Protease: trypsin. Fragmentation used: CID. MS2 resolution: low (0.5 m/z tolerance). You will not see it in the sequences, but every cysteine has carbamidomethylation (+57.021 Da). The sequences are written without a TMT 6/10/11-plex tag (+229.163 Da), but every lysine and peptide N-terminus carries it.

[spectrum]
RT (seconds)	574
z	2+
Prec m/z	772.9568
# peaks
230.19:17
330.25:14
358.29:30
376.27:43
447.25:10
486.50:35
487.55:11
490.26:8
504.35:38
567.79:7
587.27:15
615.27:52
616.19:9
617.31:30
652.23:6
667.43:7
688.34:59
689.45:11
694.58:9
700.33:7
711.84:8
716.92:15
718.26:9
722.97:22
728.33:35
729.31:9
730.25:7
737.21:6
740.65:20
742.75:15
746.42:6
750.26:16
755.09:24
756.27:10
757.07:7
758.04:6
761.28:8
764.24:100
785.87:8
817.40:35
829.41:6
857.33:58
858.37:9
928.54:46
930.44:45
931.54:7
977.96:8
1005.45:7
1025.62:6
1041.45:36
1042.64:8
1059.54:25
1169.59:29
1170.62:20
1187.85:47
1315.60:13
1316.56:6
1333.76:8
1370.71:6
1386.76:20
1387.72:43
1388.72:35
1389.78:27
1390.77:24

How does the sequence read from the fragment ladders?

The uncharged mass of the precursor at m/z 772.9568 (2+) is 1543.899 Da.

y ions, from the C-terminus, starting at water plus a proton (19.018):
y1 376.27: +357.25 = K(+229.16)
y2 504.35: +128.08 = Q
y3 617.31: +112.96 = L/I
y4 688.34: +71.03 = A
y5 817.40: +129.06 = E
y6 930.44: +113.04 = L/I
y7 1059.54: +129.10 = E
y8 1187.85: +128.31 = Q
Subtract the last y ion from the whole peptide (MH+): 357.06 = Q with the terminal +229.16

b series, reading in from the N-terminus, initial value a proton (1.007):
b(n) 615.27: +614.26 = unidentified residues
b(n) 728.33: +113.06 = L/I
b(n) 857.33: +129.00 = E
b(n) 928.54: +71.21 = A
b(n) 1041.45: +112.91 = L/I
b(n) 1169.59: +128.14 = Q
Taking water and the last b ion from MH+ leaves 357.31 = K(+229.16)

This spectrum was matched to QQELEALQK, which has a computed mass of 1543.898 Da. Note that the steps do not separate L from I.

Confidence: secure
Annotation:
330.25 → a1+
358.29 → b1+ or y1-H2O+
376.27 → y1+
486.50 → b2+ or y2-H2O+
504.35 → y2+
587.27 → a3+
615.27 → b3+
616.19 → b3+ iso1
617.31 → y3+
688.34 → y4+
689.45 → y4+ iso1
700.33 → a4+
728.33 → b4+
729.31 → b4+ iso1
764.24 → prec-H2O++
817.40 → y5+
829.41 → a5+
857.33 → b5+
858.37 → b5+ iso1
928.54 → b6+
930.44 → y6+
931.54 → y6+ iso1
1041.45 → b7+
1042.64 → b7+ iso1
1059.54 → y7+
1169.59 → b8+
1170.62 → b8+ iso1
1187.85 → y8+